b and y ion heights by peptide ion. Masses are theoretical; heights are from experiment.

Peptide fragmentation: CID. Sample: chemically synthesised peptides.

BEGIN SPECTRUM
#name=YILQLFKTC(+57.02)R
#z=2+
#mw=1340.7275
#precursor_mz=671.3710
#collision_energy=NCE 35
277.155 : 22 b2
335.150 : 6 y2
356.184 : 1 y5^2
390.239 : 9 b3
412.726 : 4 y6^2
436.197 : 31 y3
476.755 : 11 y7^2
504.300 : 1 b8^2
518.297 : 12 b4
533.297 : 100 y8^2
564.292 : 32 y4
584.315 : 1 b9^2
589.839 : 13 y9^2
631.381 : 10 b5
711.361 : 74 y5
778.450 : 7 b6
824.445 : 60 y6
906.545 : 2 b7
952.503 : 35 y7
1007.592 : 4 b8
1065.587 : 35 y8
1167.623 : 2 b9
1178.671 : 1 y9
END SPECTRUM

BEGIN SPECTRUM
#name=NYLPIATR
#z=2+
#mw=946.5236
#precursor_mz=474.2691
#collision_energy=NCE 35
175.119 : 1 y1
276.167 : 1 y2
278.114 : 35 b2
279.174 : 6 y5^2
335.716 : 3 y6^2
347.204 : 2 y3
391.198 : 66 b3
417.248 : 2 y7^2
460.288 : 1 y4
488.250 : 1 b4
557.341 : 100 y5
601.334 : 1 b5
670.425 : 53 y6
672.372 : 1 b6
773.419 : 1 b7
833.488 : 1 y7
END SPECTRUM

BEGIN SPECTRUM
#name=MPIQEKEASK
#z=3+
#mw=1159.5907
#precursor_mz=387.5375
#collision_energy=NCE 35
147.113 : 1 y1
153.095 : 1 y3^2
217.616 : 1 y4^2
229.101 : 1 b2
234.145 : 1 y2
281.663 : 1 y5^2
305.182 : 1 y3
342.185 : 1 b3
346.185 : 1 y6^2
364.194 : 1 b6^2
410.214 : 1 y7^2
428.715 : 1 b7^2
434.225 : 1 y4
464.234 : 1 b8^2
466.756 : 4 y8^2
470.243 : 1 b4
507.750 : 1 b9^2
515.282 : 100 y9^2
562.320 : 1 y5
599.286 : 1 b5
691.362 : 1 y6
727.381 : 1 b6
819.421 : 1 y7
927.460 : 1 b8
END SPECTRUM

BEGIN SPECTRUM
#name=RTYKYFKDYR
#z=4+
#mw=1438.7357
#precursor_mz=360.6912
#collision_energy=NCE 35
169.595 : 1 y2^2
175.119 : 59 y1
183.776 : 1 b4^3
211.113 : 2 b3^2
227.108 : 8 y3^2
238.131 : 2 b5^3
243.462 : 4 y5^3
258.156 : 16 b2
275.161 : 7 b4^2
287.154 : 2 b6^3
291.156 : 7 y4^2
297.817 : 19 y6^3
329.852 : 14 b7^3
338.182 : 100 y2
340.515 : 24 y7^3
356.692 : 1 b5^2
364.690 : 10 y5^2
368.194 : 10 b8^3
394.870 : 10 y8^3
421.219 : 44 b3
422.549 : 15 b9^3
428.552 : 10 y9^3
430.227 : 16 b6^2
446.222 : 89 y6^2
453.209 : 53 y3
494.274 : 19 b7^2
510.269 : 14 y7^2
549.314 : 21 b4
581.304 : 11 y4
591.801 : 2 y8^2
633.319 : 1 b9^2
642.325 : 1 y9^2
712.378 : 2 b5
728.373 : 3 y5
859.446 : 1 b6
891.436 : 1 y6
END SPECTRUM

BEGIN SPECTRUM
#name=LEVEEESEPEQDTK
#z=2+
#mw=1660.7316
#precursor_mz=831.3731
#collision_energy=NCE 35
243.134 : 2 b2
248.160 : 1 y2
342.202 : 2 b3
363.187 : 4 y3
471.245 : 3 b4
491.246 : 4 y4
596.254 : 1 y10^2
600.288 : 5 b5
620.289 : 1 y5
660.776 : 1 y11^2
710.310 : 12 y12^2
717.341 : 100 y6
729.330 : 12 b6
774.831 : 1 y13^2
816.362 : 8 b7
846.384 : 16 y7
933.416 : 30 y8
945.405 : 45 b8
1042.458 : 1 b9
1062.459 : 17 y9
1171.500 : 3 b10
1191.501 : 11 y10
1299.559 : 4 b11
1320.544 : 10 y11
1414.586 : 4 b12
1419.612 : 6 y12
1515.633 : 4 b13
1548.655 : 1 y13
END SPECTRUM

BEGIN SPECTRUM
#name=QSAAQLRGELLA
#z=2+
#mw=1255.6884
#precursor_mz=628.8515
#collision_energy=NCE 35
203.139 : 5 y2
216.098 : 2 b2
287.135 : 2 b3
316.223 : 3 y3
358.172 : 2 b4
445.266 : 1 y4
450.269 : 1 y8^2
471.244 : 5 b9^2
485.788 : 2 y9^2
486.231 : 2 b5
502.287 : 3 y5
521.306 : 2 y10^2
527.786 : 51 b10^2
584.328 : 100 b11^2
599.315 : 3 b6
658.388 : 12 y6
755.416 : 5 b7
771.472 : 10 y7
812.437 : 1 b8
899.531 : 6 y8
941.480 : 9 b9
970.568 : 7 y9
1041.605 : 6 y10
1054.564 : 16 b10
1128.637 : 1 y11
END SPECTRUM

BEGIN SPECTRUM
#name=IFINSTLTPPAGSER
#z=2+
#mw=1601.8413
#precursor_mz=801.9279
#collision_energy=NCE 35
261.160 : 2 b2
304.162 : 1 y2
357.182 : 1 y7^2
374.244 : 2 b3
391.194 : 1 y3
448.215 : 3 y4
464.248 : 1 y9^2
488.287 : 3 b4
514.772 : 1 y10^2
519.252 : 1 y5
558.288 : 1 y11^2
575.319 : 2 b5
615.310 : 3 y12^2
616.305 : 4 y6
671.852 : 8 y13^2
676.366 : 5 b6
713.358 : 100 y7
745.386 : 3 y14^2
789.451 : 10 b7
814.405 : 35 y8
890.498 : 22 b8
927.489 : 16 y9
987.551 : 1 b9
1028.537 : 8 y10
1084.604 : 2 b10
1115.569 : 8 y11
1155.641 : 2 b11
1212.662 : 4 b12
1229.612 : 7 y12
1299.694 : 1 b13
1342.696 : 1 y13
1428.737 : 1 b14
END SPECTRUM

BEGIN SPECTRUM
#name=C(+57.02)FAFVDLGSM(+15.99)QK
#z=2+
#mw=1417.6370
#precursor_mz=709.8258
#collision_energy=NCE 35
275.171 : 2 y2
308.106 : 19 b2
340.176 : 1 y6^2
379.143 : 66 b3
422.207 : 13 y3
447.223 : 1 y8^2
509.239 : 29 y4
520.758 : 1 y9^2
526.212 : 30 b4
556.276 : 2 y10^2
566.260 : 53 y5
625.280 : 44 b5
629.810 : 1 y11^2
679.344 : 32 y6
740.307 : 17 b6
794.371 : 100 y7
853.391 : 25 b7
893.440 : 83 y8
910.413 : 16 b8
997.445 : 9 b9
1040.508 : 71 y9
1111.545 : 65 y10
1144.480 : 4 b10
1258.614 : 1 y11
1272.539 : 6 b11
END SPECTRUM

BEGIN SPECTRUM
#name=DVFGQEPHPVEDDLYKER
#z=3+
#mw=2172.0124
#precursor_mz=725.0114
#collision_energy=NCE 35
215.103 : 2 b2
298.164 : 1 y4^2
304.162 : 1 y2
354.706 : 1 y5^2
362.171 : 3 b3
412.219 : 1 y6^2
419.193 : 3 b4
432.257 : 1 y3
469.733 : 1 y7^2
534.254 : 2 y8^2
547.251 : 3 b5
583.788 : 1 y9^2
595.320 : 2 y4
618.288 : 1 b11^2
632.314 : 3 y10^2
675.802 : 1 b12^2
676.294 : 6 b6
700.844 : 4 y11^2
708.404 : 2 y5
749.370 : 30 y12^2
773.346 : 1 b7
789.857 : 1 b14^2
813.892 : 15 y13^2
823.431 : 1 y6
871.389 : 1 b15^2
877.921 : 7 y14^2
906.432 : 59 y15^2
910.405 : 2 b8
938.458 : 1 y7
979.966 : 100 y16^2
999.958 : 1 b17^2
1067.500 : 1 y8
1106.526 : 1 b10
1166.569 : 1 y9
1235.569 : 1 b11
1263.622 : 2 y10
1350.596 : 1 b12
1741.770 : 1 b15
END SPECTRUM

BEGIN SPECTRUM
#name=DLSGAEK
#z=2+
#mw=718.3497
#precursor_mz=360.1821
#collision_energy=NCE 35
147.113 : 2 y1
229.118 : 41 b2
246.127 : 1 y5^2
276.155 : 1 y2
302.669 : 1 y6^2
316.150 : 5 b3
347.193 : 1 y3
373.172 : 1 b4
404.214 : 9 y4
444.209 : 1 b5
491.246 : 100 y5
573.251 : 1 b6
604.330 : 1 y6
END SPECTRUM

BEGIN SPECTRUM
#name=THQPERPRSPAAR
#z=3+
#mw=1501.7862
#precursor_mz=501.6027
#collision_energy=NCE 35
159.100 : 1 y3^2
175.119 : 9 y1
184.090 : 1 b3^2
239.114 : 61 b2
246.156 : 1 y2
297.138 : 1 b5^2
367.172 : 41 b3
375.188 : 1 b6^2
377.720 : 19 y7^2
414.246 : 14 y4
423.714 : 42 b7^2
455.770 : 100 y8^2
464.225 : 1 b4
501.278 : 1 y5
501.765 : 1 b8^2
545.281 : 6 b9^2
568.818 : 77 y10^2
593.268 : 22 b5
629.326 : 8 b11^2
632.847 : 62 y11^2
664.845 : 43 b12^2
749.369 : 4 b6
754.432 : 4 y7
1002.523 : 1 b8
END SPECTRUM